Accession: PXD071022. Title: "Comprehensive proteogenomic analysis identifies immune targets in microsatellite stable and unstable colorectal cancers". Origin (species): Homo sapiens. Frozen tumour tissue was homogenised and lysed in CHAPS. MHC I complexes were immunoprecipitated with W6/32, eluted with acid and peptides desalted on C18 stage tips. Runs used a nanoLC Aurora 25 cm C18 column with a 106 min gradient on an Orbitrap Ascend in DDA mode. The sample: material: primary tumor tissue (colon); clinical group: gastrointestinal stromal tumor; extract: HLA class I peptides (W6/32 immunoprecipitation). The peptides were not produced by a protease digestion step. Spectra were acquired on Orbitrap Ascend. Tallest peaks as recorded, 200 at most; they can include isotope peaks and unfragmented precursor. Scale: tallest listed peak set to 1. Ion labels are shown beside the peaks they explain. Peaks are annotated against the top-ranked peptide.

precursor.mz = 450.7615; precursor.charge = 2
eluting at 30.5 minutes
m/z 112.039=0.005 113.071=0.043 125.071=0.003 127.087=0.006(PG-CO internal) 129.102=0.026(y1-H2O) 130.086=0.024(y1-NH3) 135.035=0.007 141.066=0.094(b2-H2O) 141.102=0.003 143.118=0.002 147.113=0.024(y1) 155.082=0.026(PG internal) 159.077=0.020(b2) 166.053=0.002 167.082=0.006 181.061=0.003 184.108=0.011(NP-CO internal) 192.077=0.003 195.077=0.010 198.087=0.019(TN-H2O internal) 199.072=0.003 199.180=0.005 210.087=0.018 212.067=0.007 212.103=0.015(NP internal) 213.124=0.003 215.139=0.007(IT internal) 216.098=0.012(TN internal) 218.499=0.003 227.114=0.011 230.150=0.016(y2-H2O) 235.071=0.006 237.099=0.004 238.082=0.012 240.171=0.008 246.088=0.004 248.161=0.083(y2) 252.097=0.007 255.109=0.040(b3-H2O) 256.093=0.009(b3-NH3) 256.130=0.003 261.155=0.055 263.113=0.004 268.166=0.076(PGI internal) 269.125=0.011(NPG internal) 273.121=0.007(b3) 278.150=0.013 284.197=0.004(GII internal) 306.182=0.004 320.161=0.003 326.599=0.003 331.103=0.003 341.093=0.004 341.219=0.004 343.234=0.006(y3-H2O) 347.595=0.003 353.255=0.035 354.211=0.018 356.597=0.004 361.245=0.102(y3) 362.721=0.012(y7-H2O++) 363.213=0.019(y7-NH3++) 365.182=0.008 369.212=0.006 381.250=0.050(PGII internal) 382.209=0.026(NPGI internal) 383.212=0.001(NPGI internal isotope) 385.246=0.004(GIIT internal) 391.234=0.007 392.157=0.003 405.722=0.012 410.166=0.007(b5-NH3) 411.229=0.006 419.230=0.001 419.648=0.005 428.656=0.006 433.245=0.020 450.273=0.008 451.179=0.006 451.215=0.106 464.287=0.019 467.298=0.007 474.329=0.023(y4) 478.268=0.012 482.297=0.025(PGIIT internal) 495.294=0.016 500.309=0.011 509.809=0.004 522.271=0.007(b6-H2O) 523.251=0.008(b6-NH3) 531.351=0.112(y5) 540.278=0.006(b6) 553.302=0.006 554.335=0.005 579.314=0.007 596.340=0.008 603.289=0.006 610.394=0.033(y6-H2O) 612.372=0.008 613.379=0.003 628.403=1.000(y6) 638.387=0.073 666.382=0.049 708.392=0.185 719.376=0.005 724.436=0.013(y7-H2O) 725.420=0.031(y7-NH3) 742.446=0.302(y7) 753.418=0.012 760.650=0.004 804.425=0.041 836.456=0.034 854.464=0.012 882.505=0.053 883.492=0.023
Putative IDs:
#1 GTNPGIITK (confidence 0.99)
Modifications: none
Formula: C39H69N11O13
Explained intensity: 67%
Backbone bonds with an ion: 7 of 8
Species: Homo sapiens
Precursor neutral mass: 899.508 Da